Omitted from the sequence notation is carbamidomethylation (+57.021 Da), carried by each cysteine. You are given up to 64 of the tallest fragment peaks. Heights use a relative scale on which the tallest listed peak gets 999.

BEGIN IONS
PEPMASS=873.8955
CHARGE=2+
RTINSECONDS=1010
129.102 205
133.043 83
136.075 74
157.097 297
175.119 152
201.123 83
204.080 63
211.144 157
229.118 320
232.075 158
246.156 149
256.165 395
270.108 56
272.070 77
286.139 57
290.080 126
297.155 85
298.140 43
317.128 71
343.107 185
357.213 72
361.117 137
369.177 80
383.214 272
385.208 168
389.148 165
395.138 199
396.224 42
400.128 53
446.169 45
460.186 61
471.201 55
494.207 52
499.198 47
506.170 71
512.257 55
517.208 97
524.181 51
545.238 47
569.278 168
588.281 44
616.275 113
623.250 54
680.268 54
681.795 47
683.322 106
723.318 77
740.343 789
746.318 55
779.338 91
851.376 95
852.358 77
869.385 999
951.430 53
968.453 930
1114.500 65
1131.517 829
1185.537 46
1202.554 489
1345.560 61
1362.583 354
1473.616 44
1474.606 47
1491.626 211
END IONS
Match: GVVECAYVEGNGEHAR (confidence 0.99)
Modified residues: only the fixed ones
Calculated mass: 1745.7791 Da
Precursor error: -1.5 ppm
Intensity explained: 90%
Bonds covered: 14 of 15
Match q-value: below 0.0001
Protein: Malate dehydrogenase (mdh, B6EL39)
Position in protein: 247-262
Taxon: Aliivibrio salmonicida
Measured neutral mass: 1745.776 Da
Assigned peaks:
- a2, 129.102
- C(cam) immonium, 133.043
- Y immonium, 136.075
- b2, 157.097
- y1, 175.119
- int(VE-28), 201.123
- int(CA-28), 204.080
- int(VE), 229.118
- int(CA), 232.075
- y2, 246.156
- b3, 256.165
- int(EC-18), 272.070
- int(VEG), 286.139
- int(EC), 290.080
- int(ECA-18), 343.107
- a4, 357.213
- int(ECA), 361.117
- y3, 383.214
- b4, 385.208
- int(VEC), 389.148
- int(CAY), 395.138
- int(VECA), 460.186
- int(CAYV), 494.207
- y4, 512.257
- int(ECAY), 524.181
- b5, 545.238
- y5, 569.278
- a6, 588.281
- b6, 616.275
- y12^2, 681.795
- y6, 683.322
- y7-17, 723.318
- y7, 740.343
- y13^2, 746.318
- b7, 779.338
- y8-18, 851.376
- y8-17, 852.358
- y8, 869.385
- y9-17, 951.430
- y9, 968.453
- y10, 1131.517
- y11-17, 1185.537
- y11, 1202.554
- y12-17, 1345.560
- y12, 1362.583
- y13-18, 1473.616
- y13-17, 1474.606
- y13, 1491.626

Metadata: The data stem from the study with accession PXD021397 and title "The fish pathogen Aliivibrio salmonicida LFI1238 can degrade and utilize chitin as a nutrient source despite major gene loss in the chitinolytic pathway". Species sampled: Aliivibrio salmonicida LFI1238. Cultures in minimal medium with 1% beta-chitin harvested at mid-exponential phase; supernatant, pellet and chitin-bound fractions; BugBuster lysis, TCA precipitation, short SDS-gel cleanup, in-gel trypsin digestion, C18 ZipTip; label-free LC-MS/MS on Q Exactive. Sample conditions: strain: LFI1238; medium: minimal medium with 1% beta-chitin as sole carbon source; time: mid-exponential phase. Enzyme: trypsin. Peptides were fragmented with HCD and the spectra were recorded on Q Exactive.